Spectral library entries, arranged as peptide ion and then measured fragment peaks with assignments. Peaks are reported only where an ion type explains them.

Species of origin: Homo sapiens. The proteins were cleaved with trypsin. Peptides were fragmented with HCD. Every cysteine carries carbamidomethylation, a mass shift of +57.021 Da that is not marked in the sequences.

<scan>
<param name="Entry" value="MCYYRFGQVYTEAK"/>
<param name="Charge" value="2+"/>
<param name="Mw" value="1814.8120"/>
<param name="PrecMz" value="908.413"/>
<masses>104.053 129.103 130.087 136.076 147.113 200.139 218.150 231.098 292.079 329.182 347.192 448.241 455.142 553.728 603.266 611.307 726.313 726.816 774.302 899.404 899.908 1106.455 1177.534 1205.522 1340.597 1341.599 1368.584 1369.588 1441.632 1469.627 1470.629 1598.683 1669.699</masses>
<heights>16 50 24 42 50 19 100 9 34 26 20 41 10 19 20 31 9 10 15 14 20 24 23 35 10 10 23 25 9 9 12 40 13</heights>
<assignment>"immonium M" "y1-H2O" "y1-NH3" "immonium Y" "y1" "y2-H2O" "y2" "int(TE)" "b2" "y3-H2O" "y3" "y4" "b3" "b8^2+" "b9^2+" "y5" "b11-H2O^2+" "b11-NH3^2+" "b5" "precursor-H2O^2+" "precursor-NH3^2+" "b8" "a9" "b9" "a10" "a10 isotope" "b10" "b10 isotope" "a11" "b11" "b11 isotope" "b12" "b13"</assignment>
</scan>
Estimated probability: 99%

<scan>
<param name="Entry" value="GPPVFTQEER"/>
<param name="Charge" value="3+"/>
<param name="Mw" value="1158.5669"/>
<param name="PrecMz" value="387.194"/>
<masses>120.080 127.086 155.081 158.092 169.133 175.118 197.128 252.133 272.128 286.149 287.134 294.180 304.160 323.206 351.201 415.191 433.202 470.274 498.268 543.251 544.235 561.260 662.309 791.365 809.375 890.436</masses>
<heights>85 100 55 14 91 74 27 39 16 11 8 15 89 42 40 18 62 11 24 14 57 32 16 32 28 7</heights>
<assignment>"immonium F" "a2" "b2" "y1-NH3" "int(PV-CO)" "y1" "int(PV)" "b3" "y4-H2O^2+" "y2-H2O" "y2-NH3" "int(PPV)" "y2" "a4" "b4" "y3-H2O" "y3" "a5" "b5" "y4-H2O" "y4-NH3" "y4" "y5" "y6-H2O" "y6" "y7-H2O"</assignment>
</scan>
Estimated probability: 99%

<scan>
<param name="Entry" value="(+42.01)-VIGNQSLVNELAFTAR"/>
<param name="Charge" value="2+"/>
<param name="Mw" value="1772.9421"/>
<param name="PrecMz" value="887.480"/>
<masses>120.082 175.120 243.109 246.157 255.172 285.157 300.131 312.193 347.206 413.215 494.275 554.295 565.312 623.316 641.327 678.403 736.400 807.436 921.483 1020.552 1096.559 1133.636 1220.667 1331.689 1348.725 1519.790</masses>
<heights>12 22 10 12 19 21 10 11 43 19 45 33 39 16 17 22 14 19 100 90 12 42 81 9 21 16</heights>
<assignment>"immonium F" "y1" "int(NQ)" "y2" "b2" "int(IGN)" "int(GNQ)" "b3" "y3" "int(IGNQ)" "y4" "b5" "y5" "b6-H2O" "b6" "y6" "b7-H2O" "y7" "y8" "y9" "b10" "y10" "y11" "y12-NH3" "y12" "y14"</assignment>
</scan>
Estimated probability: 99%

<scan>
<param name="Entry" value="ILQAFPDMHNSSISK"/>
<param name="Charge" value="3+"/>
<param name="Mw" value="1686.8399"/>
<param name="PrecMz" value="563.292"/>
<masses>110.072 120.082 129.103 130.087 147.114 172.109 199.182 200.104 213.088 227.177 234.146 242.152 313.189 347.173 355.236 452.224 558.265 631.800 632.299 635.339 667.317 722.341 722.838 772.397 903.443 1115.520</masses>
<heights>12 48 18 10 16 12 77 17 14 24 29 20 10 21 10 19 100 14 15 19 12 11 26 15 12 41</heights>
<assignment>"immonium H" "immonium F" "y1-H2O" "y1-NH3" "y1" "int(QA-CO)" "a2" "int(QA)" "int(PD)" "b2" "y2" "int(LQ)" "int(LQA)" "int(QAF)" "b3" "y8^2+" "y10^2+" "y11^2+" "y11^2+ isotope" "y6" "y12^2+" "y13-H2O^2+" "y13-NH3^2+" "y7" "y8" "y10"</assignment>
</scan>
Estimated probability: 99%

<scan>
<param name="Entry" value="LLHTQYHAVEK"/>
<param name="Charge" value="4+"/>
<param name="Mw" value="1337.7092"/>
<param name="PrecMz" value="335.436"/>
<masses>110.072 129.103 130.087 136.076 147.113 258.145 276.157 371.521 409.215 488.248</masses>
<heights>100 56 34 12 37 22 11 65 27 22</heights>
<assignment>"immonium H" "y1-H2O" "y1-NH3" "immonium Y" "y1" "y2-H2O" "y2" "y9^3+" "y10^3+" "y8^2+"</assignment>
</scan>
Estimated probability: 99%